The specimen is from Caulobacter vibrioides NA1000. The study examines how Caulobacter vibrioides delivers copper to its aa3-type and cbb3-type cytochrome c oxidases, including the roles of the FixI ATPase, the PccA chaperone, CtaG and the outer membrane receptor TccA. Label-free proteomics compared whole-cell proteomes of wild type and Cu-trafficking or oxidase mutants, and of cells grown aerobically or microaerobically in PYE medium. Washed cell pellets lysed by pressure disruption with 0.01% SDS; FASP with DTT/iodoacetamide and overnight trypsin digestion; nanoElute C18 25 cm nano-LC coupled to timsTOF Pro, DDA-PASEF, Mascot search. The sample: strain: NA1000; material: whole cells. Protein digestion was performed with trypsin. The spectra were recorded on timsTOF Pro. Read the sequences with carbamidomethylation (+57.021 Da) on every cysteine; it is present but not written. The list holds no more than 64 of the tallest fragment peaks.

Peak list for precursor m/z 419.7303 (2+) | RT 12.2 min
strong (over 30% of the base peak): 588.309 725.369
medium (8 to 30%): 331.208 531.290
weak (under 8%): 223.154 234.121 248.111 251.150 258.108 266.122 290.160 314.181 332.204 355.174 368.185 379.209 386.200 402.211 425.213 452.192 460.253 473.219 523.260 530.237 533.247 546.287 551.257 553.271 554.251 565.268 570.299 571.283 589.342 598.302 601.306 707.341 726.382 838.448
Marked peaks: a2 = 223.15; b2 = 251.15; internal GAE = 258.11; internal HGA = 266.12; b3-H2O = 290.16; y3-NH3 = 314.18; y3 = 331.21; b4 = 379.21; y4 = 460.25; y5 = 531.29; b6 = 565.27; y6-H2O = 570.30; y6-NH3 = 571.28; y6 = 588.31; y7 = 725.37; prec = 838.45
Plausible peptides: {"LHGAEGVR": 0.99}
PTMs: none
Calculated monoisotopic mass: 837.4457 Da
Precursor error: +0.4 ppm
Protein match: Methylglutaconyl-CoA hydratase (CCNA_02251, A0A0H3CA75)
Position in protein: 60-67
Protein's organism: Caulobacter vibrioides
Specificity: one end was not made by the enzyme
Residues whose order the peaks leave open: V7-R8